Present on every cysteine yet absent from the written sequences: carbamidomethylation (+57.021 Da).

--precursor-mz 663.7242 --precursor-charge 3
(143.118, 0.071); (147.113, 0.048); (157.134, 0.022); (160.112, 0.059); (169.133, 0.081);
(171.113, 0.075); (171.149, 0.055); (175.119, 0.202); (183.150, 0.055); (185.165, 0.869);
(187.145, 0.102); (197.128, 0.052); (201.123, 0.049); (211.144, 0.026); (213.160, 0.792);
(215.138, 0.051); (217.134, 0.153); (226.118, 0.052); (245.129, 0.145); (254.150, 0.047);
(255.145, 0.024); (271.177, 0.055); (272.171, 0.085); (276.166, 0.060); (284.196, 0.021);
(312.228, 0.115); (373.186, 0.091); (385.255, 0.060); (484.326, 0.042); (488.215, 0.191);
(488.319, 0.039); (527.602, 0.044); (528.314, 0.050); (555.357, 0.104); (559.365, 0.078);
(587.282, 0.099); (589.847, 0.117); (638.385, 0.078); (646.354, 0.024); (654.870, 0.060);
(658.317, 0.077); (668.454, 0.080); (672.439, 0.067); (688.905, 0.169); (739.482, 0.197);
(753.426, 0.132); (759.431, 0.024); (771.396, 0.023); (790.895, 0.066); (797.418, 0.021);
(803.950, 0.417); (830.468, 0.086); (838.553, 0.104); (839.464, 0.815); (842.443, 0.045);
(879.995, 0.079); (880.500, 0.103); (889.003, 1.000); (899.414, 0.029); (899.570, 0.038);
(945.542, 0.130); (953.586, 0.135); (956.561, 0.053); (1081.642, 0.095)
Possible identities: {"VLVATETGYRNILASILR": 0.99}
Formula: C89H153N25O26
Monoisotopic mass: 1988.1419 Da
Measured neutral mass: 1988.151 Da
Peak labels: y16++ 889.003, a2+ 185.165, y15++ 839.464, b2+ 213.160, y14++ 803.950, y1+ 175.119, y12++ 688.905, y13++ 753.426, y17++ 945.542, b3+ 312.228, y16-H2O++ isotope 880.500, y15-H2O++ 830.468, y16-H2O++ 879.995, y11++ 638.385, internal VA 171.113, internal VA-CO 143.118, y6+ 672.439, y2-NH3+ 271.177, internal SI 201.123, y4+ 488.319, y8+ 899.570, internal LVA 284.196

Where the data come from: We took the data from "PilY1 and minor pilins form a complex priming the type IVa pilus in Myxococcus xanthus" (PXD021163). organism=Myxococcus xanthus DK 1622. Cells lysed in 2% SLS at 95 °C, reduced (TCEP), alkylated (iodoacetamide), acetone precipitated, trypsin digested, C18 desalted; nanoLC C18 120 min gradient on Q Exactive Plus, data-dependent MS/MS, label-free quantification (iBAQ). Protein digestion was performed with trypsin.